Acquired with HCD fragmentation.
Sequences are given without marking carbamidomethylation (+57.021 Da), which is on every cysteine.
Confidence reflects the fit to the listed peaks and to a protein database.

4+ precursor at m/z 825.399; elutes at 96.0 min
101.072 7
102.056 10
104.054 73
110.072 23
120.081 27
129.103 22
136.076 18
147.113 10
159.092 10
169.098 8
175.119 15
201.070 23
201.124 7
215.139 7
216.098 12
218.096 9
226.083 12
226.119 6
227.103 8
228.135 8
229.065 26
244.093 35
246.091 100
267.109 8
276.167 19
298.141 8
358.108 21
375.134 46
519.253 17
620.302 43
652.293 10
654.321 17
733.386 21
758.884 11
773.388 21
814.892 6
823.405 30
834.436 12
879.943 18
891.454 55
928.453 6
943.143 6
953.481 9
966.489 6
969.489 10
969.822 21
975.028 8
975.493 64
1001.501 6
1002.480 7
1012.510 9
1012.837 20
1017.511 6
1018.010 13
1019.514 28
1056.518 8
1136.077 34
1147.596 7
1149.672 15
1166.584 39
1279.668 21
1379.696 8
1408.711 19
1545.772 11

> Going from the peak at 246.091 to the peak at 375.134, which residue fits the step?
The peaks are 129.043 apart, matching glutamate (E) with residue mass 129.043.

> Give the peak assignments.
101.072 → imm(Q)
102.056 → imm(E)
104.054 → imm(M)
110.072 → imm(H)
120.081 → imm(F)
159.092 → imm(W)
169.098 → int. PA
175.119 → y1
215.139 → int. LT
216.098 → int. TN
218.096 → a2
226.083 → int. NE-H2O
227.103 → int. EP
229.065 → b2-NH3
244.093 → int. NE
246.091 → b2
267.109 → int. HE
276.167 → y2
298.141 → int. EPA
358.108 → b3-NH3
375.134 → b3
519.253 → y4
620.302 → y5
654.321 → int. PAENNK
733.386 → y6
773.388 → y13++
834.436 → y7
891.454 → y8
943.143 → y24+++
966.489 → y16++
975.493 → y25+++
1001.501 → y9-H2O
1002.480 → y9-NH3
1019.514 → y9
1056.518 → y27+++
1136.077 → y19++
1166.584 → y10
1279.668 → y11
1408.711 → y12
1545.772 → y13

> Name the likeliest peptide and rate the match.
MNEPAENNKPELTWVHEIFQGTLTNETR
P(correct): 99%

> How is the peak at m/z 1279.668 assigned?
The peak at m/z 1279.668 belongs to y11, i.e. the last 11 residues (IFQGTLTNETR), charge 1+.

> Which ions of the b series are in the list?
b2 and b3.

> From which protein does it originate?
Ubiquitin carboxyl-terminal hydrolase 46 (USP46, P62068), residues 154 to 181.

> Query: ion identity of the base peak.
The peak at m/z 246.091 is assigned to b2, which represents the first 2 residues (MN), charge 1+.